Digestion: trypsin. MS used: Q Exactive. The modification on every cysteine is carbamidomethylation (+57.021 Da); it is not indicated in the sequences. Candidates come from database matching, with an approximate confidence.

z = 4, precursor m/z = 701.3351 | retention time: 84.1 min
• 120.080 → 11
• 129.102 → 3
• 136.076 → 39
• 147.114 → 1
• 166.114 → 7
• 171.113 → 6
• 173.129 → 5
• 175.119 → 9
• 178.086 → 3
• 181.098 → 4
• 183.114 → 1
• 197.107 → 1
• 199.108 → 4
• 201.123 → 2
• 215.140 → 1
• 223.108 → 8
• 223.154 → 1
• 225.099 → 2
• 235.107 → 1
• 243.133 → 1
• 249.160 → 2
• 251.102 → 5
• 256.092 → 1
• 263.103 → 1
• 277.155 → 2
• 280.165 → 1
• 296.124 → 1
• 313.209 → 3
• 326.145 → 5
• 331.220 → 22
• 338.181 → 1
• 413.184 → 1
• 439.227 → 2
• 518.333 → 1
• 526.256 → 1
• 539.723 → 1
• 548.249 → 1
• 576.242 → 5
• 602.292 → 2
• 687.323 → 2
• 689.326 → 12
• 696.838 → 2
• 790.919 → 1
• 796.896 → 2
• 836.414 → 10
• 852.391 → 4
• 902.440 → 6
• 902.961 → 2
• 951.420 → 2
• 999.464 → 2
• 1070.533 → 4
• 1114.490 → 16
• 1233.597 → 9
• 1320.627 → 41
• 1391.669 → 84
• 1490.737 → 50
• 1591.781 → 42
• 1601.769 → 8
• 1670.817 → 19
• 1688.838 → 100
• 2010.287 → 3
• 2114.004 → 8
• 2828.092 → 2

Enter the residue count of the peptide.
Residue count: 23.

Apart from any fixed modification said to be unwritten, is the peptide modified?
No, nothing to report.

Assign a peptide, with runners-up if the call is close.
YSTSHIYFDPTVASYAYYNLDRR, 99%

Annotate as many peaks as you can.
immonium F 120.08
immonium Y 136.08
y2^2 166.11
int. VA 171.11
int. TV-CO 173.13
y1 175.12
int. PT-H2O 181.10
int. TV-H2O 183.11
int. PT 199.11
int. TV 201.12
a2 223.11
int. SH 225.10
int. YA 235.11
int. IY-CO 249.16
b2 251.10
int. FD 263.10
int. IY 277.16
y4^2 280.17
y2-H2O 313.21
int. TSH 326.15
y2 331.22
int. SHI 338.18
int. TSHI 439.23
a5 548.25
b5 576.24
y11-H2O^2 687.32
b6 689.33
prec-H2O^4 696.84
y14-NH3^2 836.41
b7 852.39
y15^2 902.44
b8 999.46
y8 1070.53
b9 1114.49
y9 1233.60
y10 1320.63
y11 1391.67
y12 1490.74
y13 1591.78
y14-H2O 1670.82
y14 1688.84
y17 2114.00

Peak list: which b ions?
b2, b5, b6, b7, b8 and b9.

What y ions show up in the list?
y1, y2, y4, y8, y9, y10, y11, y12, y13, y14, y15 and y17.